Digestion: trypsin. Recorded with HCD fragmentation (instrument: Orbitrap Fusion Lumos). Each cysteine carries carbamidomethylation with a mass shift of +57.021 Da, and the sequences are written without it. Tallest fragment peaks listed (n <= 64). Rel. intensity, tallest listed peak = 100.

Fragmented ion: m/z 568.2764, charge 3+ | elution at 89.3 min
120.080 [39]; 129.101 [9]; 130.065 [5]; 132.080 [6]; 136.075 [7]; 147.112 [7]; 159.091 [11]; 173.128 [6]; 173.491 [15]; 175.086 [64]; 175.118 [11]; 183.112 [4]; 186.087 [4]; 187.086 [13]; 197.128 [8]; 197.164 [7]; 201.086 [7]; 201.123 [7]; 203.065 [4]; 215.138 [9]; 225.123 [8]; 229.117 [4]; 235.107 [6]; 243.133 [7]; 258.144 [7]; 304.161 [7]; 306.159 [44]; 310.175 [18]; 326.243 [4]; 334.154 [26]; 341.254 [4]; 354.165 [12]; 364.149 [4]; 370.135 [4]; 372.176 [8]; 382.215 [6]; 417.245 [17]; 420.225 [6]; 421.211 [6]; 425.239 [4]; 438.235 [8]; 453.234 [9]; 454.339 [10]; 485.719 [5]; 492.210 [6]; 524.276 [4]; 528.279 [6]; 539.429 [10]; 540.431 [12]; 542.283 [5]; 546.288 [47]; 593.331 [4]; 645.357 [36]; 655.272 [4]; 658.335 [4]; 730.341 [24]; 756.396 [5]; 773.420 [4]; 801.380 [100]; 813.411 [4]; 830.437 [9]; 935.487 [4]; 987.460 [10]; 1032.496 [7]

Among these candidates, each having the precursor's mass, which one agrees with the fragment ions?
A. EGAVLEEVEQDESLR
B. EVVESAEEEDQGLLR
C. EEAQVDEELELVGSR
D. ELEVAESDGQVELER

D fits best. Count the b and y ions that match: 1 for A, 3 for B, 1 for C and 11 for D.

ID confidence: secure, 99%
Peak annotations:
175.118  y_1+ +R
304.161  y_2+ +E
417.245  y_3+ +L
546.288  y_4+ +E
645.357  y_5+ +V
773.420  y_6+ +Q
830.437  y_7+ +G
1032.496  y_9+ +SD
243.133  b_2+ +EL
372.176  b_3+ +E
542.283  b_5+ +VA
528.279  y_4-H2O+
813.411  y_7-NH3+
225.123  b_2-H2O+
354.165  b_3-H2O+
453.234  b_4-H2O+
524.276  b_5-H2O+
215.138  a_2+